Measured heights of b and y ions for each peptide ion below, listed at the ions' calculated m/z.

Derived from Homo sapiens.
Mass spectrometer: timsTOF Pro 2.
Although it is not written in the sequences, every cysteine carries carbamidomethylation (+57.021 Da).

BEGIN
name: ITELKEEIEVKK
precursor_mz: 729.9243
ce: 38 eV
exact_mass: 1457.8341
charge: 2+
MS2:
275.2078, 41 "y2"
344.1816, 53 "b3"
374.2762, 46 "y3"
457.2657, 65 "b4"
503.3188, 62 "y4"
585.3607, 8 "b5"
616.4028, 58 "y5"
745.4454, 49 "y6"
843.4458, 40 "b7"
874.4880, 61 "y7"
956.5299, 42 "b8"
1002.5830, 100 "y8"
1085.5725, 39 "b9"
1115.6670, 44 "y9"
1184.6409, 37 "b10"
1244.7096, 55 "y10"
1312.7358, 42 "b11"
1345.7573, 60 "y11"
END

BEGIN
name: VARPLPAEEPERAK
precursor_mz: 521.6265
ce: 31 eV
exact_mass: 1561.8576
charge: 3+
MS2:
374.2510, 90 "y3"
503.2936, 44 "y4"
513.7643, 100 "y9(2+)"
537.3508, 45 "b5"
600.3464, 32 "y5"
673.3647, 85 "b12(2+)"
705.4406, 96 "b7"
729.3890, 55 "y6"
834.4832, 57 "b8"
858.4316, 70 "y7"
929.4687, 45 "y8"
963.5258, 59 "b9"
END

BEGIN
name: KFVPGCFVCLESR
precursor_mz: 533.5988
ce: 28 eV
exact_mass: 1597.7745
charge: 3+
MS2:
262.1510, 22 "y2"
276.1707, 76 "b2"
332.6578, 100 "y5(2+)"
375.2391, 52 "b3"
391.1936, 99 "y3"
472.2918, 56 "b4"
504.2776, 36 "y4"
529.3133, 72 "b5"
612.7786, 6 "y10(2+)"
664.3083, 99 "y5"
689.3439, 72 "b6"
763.3767, 65 "y6"
836.4124, 41 "b7"
910.4451, 41 "y7"
935.4808, 39 "b8"
1095.5115, 32 "b9"
1224.5500, 13 "y10"
END

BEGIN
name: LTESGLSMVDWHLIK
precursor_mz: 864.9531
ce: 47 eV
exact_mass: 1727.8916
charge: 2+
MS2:
215.1390, 100 "b2"
260.1969, 34 "y2"
344.1816, 36 "b3"
373.2809, 38 "y3"
488.2351, 36 "b5"
510.3398, 52 "y4"
688.3512, 55 "b7"
696.4191, 61 "y5"
811.4461, 28 "y6"
910.5145, 45 "y7"
1033.4871, 41 "b10"
1041.5551, 31 "y8"
1128.5870, 43 "y9"
1219.5664, 35 "b11"
1241.6711, 18 "y10"
1298.6925, 30 "y11"
1385.7246, 23 "y12"
1514.7672, 42 "y13"
1615.8148, 28 "y14"
END

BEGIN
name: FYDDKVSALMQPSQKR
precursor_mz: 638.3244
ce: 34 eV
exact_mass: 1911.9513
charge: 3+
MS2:
308.1823, 27 "y5(2+)"
431.2725, 23 "y3"
437.7318, 36 "y7(2+)"
518.3045, 12 "y4"
520.2584, 20 "b9(2+)"
529.7924, 17 "y9(2+)"
541.1929, 20 "b4"
573.3084, 6 "y10(2+)"
615.3573, 100 "y5"
622.8427, 15 "y11(2+)"
669.2878, 16 "b5"
686.8901, 33 "y12(2+)"
743.4159, 31 "y6"
744.4036, 12 "y13(2+)"
768.3563, 18 "b6"
801.9171, 18 "y14(2+)"
855.3883, 16 "b7"
874.4564, 22 "y7"
883.4487, 42 "y15(2+)"
926.4254, 19 "b8"
987.5404, 13 "y8"
1039.5095, 32 "b9"
1058.5775, 22 "y9"
1145.6095, 8 "y10"
1170.5499, 17 "b10"
1244.6780, 14 "y11"
END